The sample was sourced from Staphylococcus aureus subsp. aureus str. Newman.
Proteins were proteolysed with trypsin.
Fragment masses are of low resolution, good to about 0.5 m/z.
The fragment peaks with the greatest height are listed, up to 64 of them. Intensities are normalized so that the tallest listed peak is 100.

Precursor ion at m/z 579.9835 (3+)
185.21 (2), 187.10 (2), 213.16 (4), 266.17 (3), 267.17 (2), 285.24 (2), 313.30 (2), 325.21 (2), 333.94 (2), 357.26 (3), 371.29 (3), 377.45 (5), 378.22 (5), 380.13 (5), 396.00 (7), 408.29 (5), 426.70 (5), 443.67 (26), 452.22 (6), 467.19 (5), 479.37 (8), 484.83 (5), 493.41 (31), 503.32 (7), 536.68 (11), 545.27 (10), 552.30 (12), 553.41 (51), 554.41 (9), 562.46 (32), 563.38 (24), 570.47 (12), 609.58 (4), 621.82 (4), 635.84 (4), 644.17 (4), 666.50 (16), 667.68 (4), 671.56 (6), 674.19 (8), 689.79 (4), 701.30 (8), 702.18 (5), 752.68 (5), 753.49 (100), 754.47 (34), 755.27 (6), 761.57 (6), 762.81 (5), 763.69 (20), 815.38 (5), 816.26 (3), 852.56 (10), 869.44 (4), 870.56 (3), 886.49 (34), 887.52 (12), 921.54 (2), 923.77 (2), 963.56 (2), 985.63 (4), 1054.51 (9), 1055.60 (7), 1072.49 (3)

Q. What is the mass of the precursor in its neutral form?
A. It is 1736.929 Da, since (m/z − 1.00728) × 3 gives that value.

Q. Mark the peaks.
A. 357.26 [y3 +MAK(+8)]; 553.41 [y5 +PV]; 666.50 [y6 +I]; 753.49 [y7 +S]; 852.56 [y8 +V]; 763.69 [y14++]; 213.16 [b2 +IV]; 570.47 [b5 +EEV]; 815.38 [b7 +MN]; 886.49 [b8 +A]; 443.67 [b8++]; 985.63 [b9 +V]; 493.41 [b9++]; 1072.49 [b10 +S]; 536.68 [b10++]; 552.30 [b5-H2O]; 869.44 [b8-NH3]; 1054.51 [b10-H2O]; 185.21 [a2]; 554.41 [y5 isotope]; 667.68 [y6 isotope]; 754.47 [y7 isotope]; 816.26 [b7 isotope]; 887.52 [b8 isotope]

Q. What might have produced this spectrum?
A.
1. IVEEVMNAVSIPVMAK(+8) (0.99)

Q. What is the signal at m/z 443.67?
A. Ion: b8++. m/z: 443.67. Corresponds to the first 8 residues (IVEEVMNA), charge 2+.

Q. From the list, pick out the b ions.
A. b2, b5, b7, b8, b9 and b10.

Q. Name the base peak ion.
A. The peak at m/z 753.49 is y7: the last 7 residues (SIPVMAK), charge 1+.